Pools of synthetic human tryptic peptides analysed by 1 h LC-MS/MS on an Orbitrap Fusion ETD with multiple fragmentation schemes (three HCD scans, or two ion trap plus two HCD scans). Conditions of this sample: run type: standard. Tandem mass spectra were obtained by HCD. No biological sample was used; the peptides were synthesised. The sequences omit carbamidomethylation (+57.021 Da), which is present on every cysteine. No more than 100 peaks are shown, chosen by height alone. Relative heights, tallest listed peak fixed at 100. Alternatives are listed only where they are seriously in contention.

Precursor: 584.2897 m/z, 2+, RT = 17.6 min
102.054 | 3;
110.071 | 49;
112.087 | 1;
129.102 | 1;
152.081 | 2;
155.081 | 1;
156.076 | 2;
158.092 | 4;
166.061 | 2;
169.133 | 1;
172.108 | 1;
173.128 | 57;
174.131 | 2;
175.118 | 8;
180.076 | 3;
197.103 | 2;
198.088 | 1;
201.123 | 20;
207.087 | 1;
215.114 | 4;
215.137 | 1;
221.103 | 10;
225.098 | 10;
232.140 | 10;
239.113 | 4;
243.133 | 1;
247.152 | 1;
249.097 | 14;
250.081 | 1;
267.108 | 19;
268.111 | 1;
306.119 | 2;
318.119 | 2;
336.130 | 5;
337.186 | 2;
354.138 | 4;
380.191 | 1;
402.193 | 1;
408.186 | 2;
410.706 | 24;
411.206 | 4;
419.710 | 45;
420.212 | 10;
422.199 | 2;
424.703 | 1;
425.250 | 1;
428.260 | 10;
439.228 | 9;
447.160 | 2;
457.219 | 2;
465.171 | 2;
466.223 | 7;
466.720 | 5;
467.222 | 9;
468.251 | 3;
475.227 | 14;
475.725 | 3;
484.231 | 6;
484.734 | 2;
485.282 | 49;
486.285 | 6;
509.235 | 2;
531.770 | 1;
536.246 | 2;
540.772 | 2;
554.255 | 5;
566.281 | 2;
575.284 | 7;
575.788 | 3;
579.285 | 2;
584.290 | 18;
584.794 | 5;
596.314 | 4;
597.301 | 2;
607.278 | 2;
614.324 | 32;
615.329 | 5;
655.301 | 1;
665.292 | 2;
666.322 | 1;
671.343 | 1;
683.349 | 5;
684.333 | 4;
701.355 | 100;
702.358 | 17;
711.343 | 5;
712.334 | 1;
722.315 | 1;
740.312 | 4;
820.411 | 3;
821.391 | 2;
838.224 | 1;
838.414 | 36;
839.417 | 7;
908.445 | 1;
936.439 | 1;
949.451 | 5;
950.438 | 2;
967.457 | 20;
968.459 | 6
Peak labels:
175.118 y1 +R
232.140 y2 +G
428.260 y4 +PV
485.282 y5 +G
614.324 y6 +E
701.355 y7 +S
838.414 y8 +H
419.710 y8^2+
967.457 y9 +E
484.231 y9^2+
540.772 y10^2+ +L
201.123 b2 +SL
467.222 b4 +EH
554.255 b5 +S
740.312 b7 +EG
936.439 b9 +PV
158.092 y1-NH3
215.114 y2-NH3
468.251 y5-NH3
596.314 y6-H2O
597.301 y6-NH3
683.349 y7-H2O
684.333 y7-NH3
820.411 y8-H2O
821.391 y8-NH3
410.706 y8-H2O^2+
949.451 y9-H2O
950.438 y9-NH3
475.227 y9-H2O^2+
531.770 y10-H2O^2+
536.246 b5-H2O
665.292 b6-H2O
722.315 b7-H2O
173.128 a2
439.228 a4
908.445 a9
575.284 precursor-H2O^2+
584.290 precursor^2+
155.081 int. GP
197.103 int. HS-CO
207.087 int. HS-H2O
215.137 int. LE-CO
225.098 int. HS
239.113 int. EH-CO
243.133 int. LE
249.097 int. EH-H2O
267.108 int. EH
336.130 int. EHS-H2O
354.138 int. EHS
380.191 int. LEH
102.054 imm. E
110.071 imm. H
112.087 imm. R-NH3
174.131 a2 M+1
268.111 int. EH M+1
411.206 y8-H2O^2+ M+1
420.212 y8^2+ M+1
475.725 y9-H2O^2+ M+1
484.734 y9^2+ M+1
486.285 y5 M+1
575.788 precursor-H2O^2+ M+1
584.794 precursor^2+ M+1
615.329 y6 M+1
702.358 y7 M+1
839.417 y8 M+1
968.459 y9 M+1
Proposed sequence: SLEHSEGPVGR
Confidence in the match: 0.99
Chemical formula: C48H78N16O18 | Calculated monoisotopic mass: 1166.5680 Da | Precursor mass error: -2.7 ppm | Share of listed intensity explained: 91% | Backbone bonds with an ion: 9 of 10